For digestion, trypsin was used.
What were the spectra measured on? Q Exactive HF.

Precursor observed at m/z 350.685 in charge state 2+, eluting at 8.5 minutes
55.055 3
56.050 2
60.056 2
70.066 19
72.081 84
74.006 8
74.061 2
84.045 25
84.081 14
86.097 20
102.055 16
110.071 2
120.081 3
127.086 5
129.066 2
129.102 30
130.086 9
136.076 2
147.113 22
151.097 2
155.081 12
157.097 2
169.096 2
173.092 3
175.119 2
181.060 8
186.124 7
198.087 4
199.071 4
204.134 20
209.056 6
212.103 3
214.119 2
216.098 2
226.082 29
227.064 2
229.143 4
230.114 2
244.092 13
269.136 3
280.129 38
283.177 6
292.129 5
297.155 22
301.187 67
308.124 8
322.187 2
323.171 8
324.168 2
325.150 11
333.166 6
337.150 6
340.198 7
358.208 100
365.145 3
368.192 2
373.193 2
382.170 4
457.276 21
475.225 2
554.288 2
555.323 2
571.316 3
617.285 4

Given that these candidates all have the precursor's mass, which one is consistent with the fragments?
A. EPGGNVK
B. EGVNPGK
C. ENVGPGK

C, ENVGPGK.

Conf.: confident, 99%
Annotation: {"358.208": "y4", "72.081": "immonium V", "301.187": "y3", "129.102": "y1-H2O", "226.082": "b2-H2O", "84.045": "immonium E-H2O", "147.113": "y1", "457.276": "y5", "204.134": "y2", "70.066": "immonium P", "102.055": "a1", "84.081": "immonium K-NH3", "244.092": "b2", "155.081": "int GP", "325.150": "b3-H2O", "130.086": "y1-NH3", "186.124": "y2-H2O", "340.198": "y4-H2O", "283.177": "y3-H2O", "127.086": "int GP-CO", "229.143": "y5^2", "382.170": "b4-H2O", "571.316": "y6", "212.103": "int GPG", "216.098": "a2", "227.064": "b2-NH3", "368.192": "int NVGP", "157.097": "int VG", "214.119": "int NV", "554.288": "y6-NH3"}